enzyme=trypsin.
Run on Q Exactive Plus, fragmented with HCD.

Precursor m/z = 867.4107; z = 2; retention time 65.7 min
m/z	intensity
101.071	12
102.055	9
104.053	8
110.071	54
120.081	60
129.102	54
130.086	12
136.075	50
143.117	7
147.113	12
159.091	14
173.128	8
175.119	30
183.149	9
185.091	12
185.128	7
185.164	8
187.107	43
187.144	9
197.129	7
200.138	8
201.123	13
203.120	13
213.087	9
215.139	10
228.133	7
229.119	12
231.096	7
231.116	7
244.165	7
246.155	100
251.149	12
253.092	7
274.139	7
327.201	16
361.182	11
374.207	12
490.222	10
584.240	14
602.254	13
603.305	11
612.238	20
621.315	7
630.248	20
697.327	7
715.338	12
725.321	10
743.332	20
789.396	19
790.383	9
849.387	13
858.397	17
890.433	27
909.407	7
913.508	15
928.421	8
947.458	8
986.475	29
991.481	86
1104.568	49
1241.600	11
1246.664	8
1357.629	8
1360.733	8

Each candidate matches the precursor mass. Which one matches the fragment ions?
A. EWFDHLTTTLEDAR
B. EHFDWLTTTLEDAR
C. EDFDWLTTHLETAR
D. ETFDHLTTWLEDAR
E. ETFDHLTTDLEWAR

Answer: D, ETFDHLTTWLEDAR.

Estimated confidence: confident
Marked peaks:
246.155,y2
991.481,y8
120.081,immonium F
110.071,immonium H
1104.568,y9
175.119,y1
890.433,y7
612.238,b5-H2O
630.248,b5
743.332,b6
789.396,y6
858.397,parent-H2O(2+)
159.091,immonium W
602.254,a5
715.338,a6
251.149,internal HL
361.182,y3
603.305,y5
725.321,b6-H2O
215.139,internal LT
490.222,y4
213.087,b2-H2O
187.144,internal LT-CO
102.055,a1
231.096,b2
621.315,y10(2+)
253.092,internal DH
197.129,internal LT-H2O